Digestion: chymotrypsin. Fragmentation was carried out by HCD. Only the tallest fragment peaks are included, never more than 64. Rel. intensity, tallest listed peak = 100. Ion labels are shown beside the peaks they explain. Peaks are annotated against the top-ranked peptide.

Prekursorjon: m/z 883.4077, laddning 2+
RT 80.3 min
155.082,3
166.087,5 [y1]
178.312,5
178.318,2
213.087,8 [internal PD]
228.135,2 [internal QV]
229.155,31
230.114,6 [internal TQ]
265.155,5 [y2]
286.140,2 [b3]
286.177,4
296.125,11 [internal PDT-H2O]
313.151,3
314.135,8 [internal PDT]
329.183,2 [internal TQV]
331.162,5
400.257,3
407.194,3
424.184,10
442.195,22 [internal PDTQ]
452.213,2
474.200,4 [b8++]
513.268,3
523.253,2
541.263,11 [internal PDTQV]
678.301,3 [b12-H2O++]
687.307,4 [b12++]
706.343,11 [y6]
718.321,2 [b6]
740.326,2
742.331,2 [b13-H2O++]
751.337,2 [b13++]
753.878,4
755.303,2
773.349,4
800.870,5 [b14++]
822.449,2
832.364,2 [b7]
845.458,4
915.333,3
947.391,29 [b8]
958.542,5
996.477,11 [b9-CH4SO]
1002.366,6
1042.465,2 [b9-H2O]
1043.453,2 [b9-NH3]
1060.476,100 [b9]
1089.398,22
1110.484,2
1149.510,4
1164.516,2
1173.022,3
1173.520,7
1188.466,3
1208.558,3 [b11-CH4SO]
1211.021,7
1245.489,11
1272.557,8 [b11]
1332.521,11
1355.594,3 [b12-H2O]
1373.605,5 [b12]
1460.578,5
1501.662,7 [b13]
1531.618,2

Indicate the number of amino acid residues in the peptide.
Its length is 15 residues.

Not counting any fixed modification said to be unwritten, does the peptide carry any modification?
Yes (oxidation on M6).

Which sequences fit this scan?
DAVREM[Oxidation]NDLPDTQVF (confidence 99%)

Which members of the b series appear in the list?
b3, b6, b7, b8, b9, b11, b12, b13 and b14.

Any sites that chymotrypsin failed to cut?
It has none.

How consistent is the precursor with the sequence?
The theoretical m/z is 883.4067, which gives an error of +1.1 ppm.